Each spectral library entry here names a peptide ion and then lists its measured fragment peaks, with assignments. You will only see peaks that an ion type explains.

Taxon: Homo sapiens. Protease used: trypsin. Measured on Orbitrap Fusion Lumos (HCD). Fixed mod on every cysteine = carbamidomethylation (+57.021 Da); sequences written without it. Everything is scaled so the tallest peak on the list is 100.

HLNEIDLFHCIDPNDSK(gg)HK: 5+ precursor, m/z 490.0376
201.123; 30 <internal-ID-CO>
223.155; 9 <a2>
229.118; 10 <internal-ID>
251.150; 20 <b2>
284.172; 8 <y2>
285.136; 8 <internal-FH>
347.183; 21 <b3-H2O>
365.193; 20 <b3>
461.726; 16 <y7-NH3^2>
466.245; 9 <a4>
470.237; 61 <y7^2>
494.237; 100 <b4>
513.244; 7 <internal-DLFH>
526.208; 14 <internal-HCID>
537.914; 7 <y12^3>
613.345; 13 <y4>
613.953; 17 <y14^3>
728.370; 11 <y5>
732.838; 8 <y11^2>
733.334; 9 <y11^2 13C>
825.385; 8 <y6-NH3>
842.413; 17 <y6>
939.461; 19 <y7>
Conf.: 99%